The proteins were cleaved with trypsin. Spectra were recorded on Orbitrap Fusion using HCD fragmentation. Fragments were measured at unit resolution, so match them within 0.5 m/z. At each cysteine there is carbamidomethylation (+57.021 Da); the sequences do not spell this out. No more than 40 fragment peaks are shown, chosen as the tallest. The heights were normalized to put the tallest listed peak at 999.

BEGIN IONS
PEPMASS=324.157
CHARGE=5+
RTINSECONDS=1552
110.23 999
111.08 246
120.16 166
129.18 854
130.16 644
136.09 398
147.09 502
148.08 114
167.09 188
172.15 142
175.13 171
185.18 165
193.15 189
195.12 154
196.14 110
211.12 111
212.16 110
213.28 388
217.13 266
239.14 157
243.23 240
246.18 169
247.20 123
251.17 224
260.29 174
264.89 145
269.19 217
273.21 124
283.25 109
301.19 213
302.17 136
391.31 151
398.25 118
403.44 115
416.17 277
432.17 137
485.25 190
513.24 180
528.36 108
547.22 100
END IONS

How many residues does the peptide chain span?
The peptide has 13 residues.

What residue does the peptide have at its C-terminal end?
K (lysine).

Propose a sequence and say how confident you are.
MKTDTHPDYHMIK, probability 95%

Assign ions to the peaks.
- Imm-H, 110.23
- y1-H2O, 129.18
- Imm-Y, 136.09
- y1, 147.09
- y2-NH3 or b2-NH3, 243.23
- y2 or b2, 260.29
- y3, 391.31
- y4, 528.36